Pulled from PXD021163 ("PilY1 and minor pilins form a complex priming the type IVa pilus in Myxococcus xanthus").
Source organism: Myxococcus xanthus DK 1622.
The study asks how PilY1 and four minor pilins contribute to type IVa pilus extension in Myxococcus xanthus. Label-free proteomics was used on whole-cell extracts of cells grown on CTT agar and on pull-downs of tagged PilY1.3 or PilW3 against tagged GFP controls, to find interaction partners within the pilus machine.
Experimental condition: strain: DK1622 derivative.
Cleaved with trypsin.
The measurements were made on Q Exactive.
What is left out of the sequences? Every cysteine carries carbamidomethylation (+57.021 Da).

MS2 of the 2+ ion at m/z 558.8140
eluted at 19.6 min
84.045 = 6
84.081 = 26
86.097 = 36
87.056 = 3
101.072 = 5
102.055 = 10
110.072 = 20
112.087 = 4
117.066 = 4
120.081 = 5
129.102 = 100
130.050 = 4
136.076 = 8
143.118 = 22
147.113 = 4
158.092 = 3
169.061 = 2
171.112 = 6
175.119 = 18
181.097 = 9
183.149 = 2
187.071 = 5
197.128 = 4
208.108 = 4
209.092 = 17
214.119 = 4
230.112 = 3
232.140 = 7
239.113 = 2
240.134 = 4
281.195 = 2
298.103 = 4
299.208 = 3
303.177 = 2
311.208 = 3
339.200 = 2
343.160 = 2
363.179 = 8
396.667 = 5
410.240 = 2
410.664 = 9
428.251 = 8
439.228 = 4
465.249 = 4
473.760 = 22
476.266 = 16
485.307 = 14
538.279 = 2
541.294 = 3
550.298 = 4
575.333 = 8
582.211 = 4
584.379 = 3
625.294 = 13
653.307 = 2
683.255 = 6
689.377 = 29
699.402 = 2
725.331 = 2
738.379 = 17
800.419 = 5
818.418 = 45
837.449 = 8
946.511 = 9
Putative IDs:
- GLKENVIMGR, secure, 99%
Molecular formula: C47H85N15O14S
Theoretical neutral mass: 1115.6121 Da
Cleavages seen: 8 of 9
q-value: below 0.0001
From protein: DNA-directed RNA polymerase subunit beta' (rpoC, Q1D7U2)
Protein positions: 1337-1346
Organism: Myxococcus xanthus
Measured neutral mass: 1115.613 Da
Order not fixed by the main ion series: G1-L2
Peak labels: 175.119 y1 | 232.140 y2 | 363.179 y3 | 476.266 y4 | 575.333 y5 | 689.377 y6 | 818.418 y7 | 946.511 y8 | 473.760 y8++ | 171.112 b2 | 299.208 b3 | 428.251 b4 | 158.092 y1-NH3 | 465.249 y8-NH3++ | 281.195 b3-H2O | 410.240 b4-H2O | 143.118 a2 | 550.298 prec-NH3++ | 214.119 internal NV | 343.160 internal ENV | 84.045 imm(E-H2O) | 84.081 imm(K-NH3) | 86.097 imm(L/I) | 87.056 imm(N) | 102.055 imm(E) | 112.087 imm(R-NH3)